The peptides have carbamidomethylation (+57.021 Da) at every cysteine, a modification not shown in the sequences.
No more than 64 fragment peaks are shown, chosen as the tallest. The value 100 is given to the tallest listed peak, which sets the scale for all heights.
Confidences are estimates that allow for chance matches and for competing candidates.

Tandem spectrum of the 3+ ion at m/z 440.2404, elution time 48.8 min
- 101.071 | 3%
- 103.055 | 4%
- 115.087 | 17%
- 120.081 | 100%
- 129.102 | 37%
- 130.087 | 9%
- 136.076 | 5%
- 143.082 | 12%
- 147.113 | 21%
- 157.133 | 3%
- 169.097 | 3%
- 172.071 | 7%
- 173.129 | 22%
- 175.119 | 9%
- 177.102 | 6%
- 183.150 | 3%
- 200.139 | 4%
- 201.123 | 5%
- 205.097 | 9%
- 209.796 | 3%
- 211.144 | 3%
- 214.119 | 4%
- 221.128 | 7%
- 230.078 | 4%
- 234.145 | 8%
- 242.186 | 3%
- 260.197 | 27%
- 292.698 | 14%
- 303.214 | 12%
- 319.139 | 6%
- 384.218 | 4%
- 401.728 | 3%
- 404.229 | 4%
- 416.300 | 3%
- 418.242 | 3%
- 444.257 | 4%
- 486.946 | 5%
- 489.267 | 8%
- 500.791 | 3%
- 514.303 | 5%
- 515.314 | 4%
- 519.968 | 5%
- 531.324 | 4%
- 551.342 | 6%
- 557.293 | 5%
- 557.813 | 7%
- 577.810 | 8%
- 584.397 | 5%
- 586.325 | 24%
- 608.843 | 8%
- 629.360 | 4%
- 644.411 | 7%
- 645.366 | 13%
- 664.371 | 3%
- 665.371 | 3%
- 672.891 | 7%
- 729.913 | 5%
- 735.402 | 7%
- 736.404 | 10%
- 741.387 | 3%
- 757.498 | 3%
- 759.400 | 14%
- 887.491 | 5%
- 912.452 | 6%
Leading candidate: FGNLKNGVNDIK
P(correct): 99%
Alternative assignments: none
PTMs: none | Elemental formula: C58H95N17O18 | Error: -3.6 ppm | Matched intensity: 56% | Backbone bonds with an ion: 9 of 11 | Source protein: cAMP-dependent protein kinase catalytic subunit alpha (PRKACA, P17612) | Protein positions: 282-293 | Organism: Homo sapiens
Labelled peaks: 120.081 is Imm-F, 129.102 is y1-H2O, 130.087 is y1-NH3, 147.113 is y1, 172.071 is int(GN), 177.102 is a2, 205.097 is b2, 214.119 is int(VN), 230.078 is int(ND), 242.186 is y2-H2O, 260.197 is y2, 319.139 is b3, 444.257 is y8^2+, 489.267 is y4, 500.791 is y9^2+, 557.813 is y10^2+, 577.810 is b11-H2O^2+, 586.325 is y11^2+, 645.366 is y6, 741.387 is y7-H2O, 759.400 is y7, 887.491 is y8

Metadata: organism=Homo sapiens. Conditions of this sample: material: cultured breast cancer cells. Digestion protease: trypsin. Which fragmentation method? HCD.